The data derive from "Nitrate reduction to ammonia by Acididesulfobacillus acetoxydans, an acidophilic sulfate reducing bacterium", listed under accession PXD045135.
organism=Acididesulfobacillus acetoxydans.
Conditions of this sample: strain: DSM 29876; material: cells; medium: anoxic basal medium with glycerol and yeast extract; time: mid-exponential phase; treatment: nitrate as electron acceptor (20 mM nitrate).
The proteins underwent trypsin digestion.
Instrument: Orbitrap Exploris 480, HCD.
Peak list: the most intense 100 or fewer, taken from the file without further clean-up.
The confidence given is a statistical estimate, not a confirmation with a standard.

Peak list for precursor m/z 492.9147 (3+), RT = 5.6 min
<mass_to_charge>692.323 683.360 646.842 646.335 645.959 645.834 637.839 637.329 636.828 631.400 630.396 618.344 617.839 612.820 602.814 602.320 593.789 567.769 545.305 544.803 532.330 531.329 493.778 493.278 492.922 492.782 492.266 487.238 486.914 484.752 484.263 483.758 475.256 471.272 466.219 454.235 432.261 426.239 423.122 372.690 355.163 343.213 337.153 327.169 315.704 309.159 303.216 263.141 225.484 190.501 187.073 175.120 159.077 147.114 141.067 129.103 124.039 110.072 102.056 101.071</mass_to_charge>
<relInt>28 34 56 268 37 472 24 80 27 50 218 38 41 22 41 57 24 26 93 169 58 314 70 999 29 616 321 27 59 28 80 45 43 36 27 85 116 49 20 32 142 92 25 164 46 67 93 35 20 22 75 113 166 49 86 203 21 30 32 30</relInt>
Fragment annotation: 101.071 -> imm Q, 102.056 -> imm E, 159.077 -> a2+, 175.120 -> y1+, 187.073 -> b2+, 343.213 -> y3+, 454.235 -> y4-NH3+, 471.272 -> y4+, 486.914 -> p-H2O+++, 487.238 -> p-NH3+++, 544.803 -> y9++, 545.305 -> y9++ isotope, 567.769 -> b10++, 602.320 -> y10++, 636.828 -> y11-H2O++, 637.329 -> y11-NH3++, 645.834 -> y11++, 646.335 -> y11++ isotope, 646.842 -> y11++ 2nd isotope
Best hit: GESDGRFEKQPAR [99%]
PTMs: none; Chemical formula: C61H97N21O22; Precursor error: +7.1 ppm; Matched intensity: 31%; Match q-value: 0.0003; Protein match: DNA helicase-like protein (DEACI_0032, A0A8S0WR66); Position in protein: 1759-1771; Organism: Acididesulfobacillus acetoxydans; Observed mass: 1475.722 Da; Residues the ladder does not order: G1-E2, G5-K9, P11-A12